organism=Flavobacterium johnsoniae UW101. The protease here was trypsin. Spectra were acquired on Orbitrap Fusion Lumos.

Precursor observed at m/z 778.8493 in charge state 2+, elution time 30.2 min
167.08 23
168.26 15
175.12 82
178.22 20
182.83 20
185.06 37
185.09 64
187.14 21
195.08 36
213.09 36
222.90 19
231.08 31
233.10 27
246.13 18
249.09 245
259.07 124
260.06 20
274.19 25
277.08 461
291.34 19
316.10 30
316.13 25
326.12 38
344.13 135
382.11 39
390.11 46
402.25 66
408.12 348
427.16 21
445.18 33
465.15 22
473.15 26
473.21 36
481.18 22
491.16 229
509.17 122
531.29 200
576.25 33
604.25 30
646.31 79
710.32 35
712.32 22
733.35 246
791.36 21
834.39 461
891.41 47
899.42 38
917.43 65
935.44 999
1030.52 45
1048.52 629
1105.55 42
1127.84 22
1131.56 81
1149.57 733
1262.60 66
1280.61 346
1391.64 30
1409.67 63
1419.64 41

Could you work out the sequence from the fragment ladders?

With m/z 778.8493 and charge 2+, the precursor has a neutral mass of 1555.684 Da.

The y ladder begins at 19.018 (water plus a proton) and is read from the C-terminus:
y1 175.12: +156.10 = R
y2 274.19: +99.07 = V
y3 402.25: +128.06 = Q
y4 531.29: +129.04 = E
y5 646.31: +115.02 = D
y6 733.35: +87.04 = S
y7 834.39: +101.04 = T
y8 935.44: +101.05 = T
y9 1048.52: +113.08 = L/I
y10 1149.57: +101.05 = T
y11 1280.61: +131.04 = M
y12 1409.67: +129.06 = E
Beyond the last y ion, up to the whole peptide (MH+): 147.02 = M(+15.99)

b-ion ladder, read starting at the N-terminus, from a single proton (1.007):
b2 277.08: +276.07 = a gap that may be E + M(+15.99) (this step gives no order)
b3 408.12: +131.04 = M
b4 509.17: +101.05 = T

The matching sequence is M(ox)EMTLTTSDEQVR, which has a calculated mass of 1555.686 Da. Caveat: nothing in these steps tells L from I.

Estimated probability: 99%
Labelled peaks: y1 = 175.12, b2-64 = 213.09, int MT = 233.10, a2 = 249.09, b2-18 = 259.07, y2 = 274.19, b2 = 277.08, b3-64 = 344.13, b3-18 = 390.11, y3 = 402.25, b3 = 408.12, b4-64 = 445.18, a4 = 481.18, b4-18 = 491.16, b4 = 509.17, y4 = 531.29, b5-18 = 604.25, y5 = 646.31, y6 = 733.35, y7 = 834.39, y8-18 = 917.43, y8 = 935.44, y9-18 = 1030.52, y9 = 1048.52, y10-18 = 1131.56, y10 = 1149.57, y11-18 = 1262.60, y11 = 1280.61, y12-18 = 1391.64, y12 = 1409.67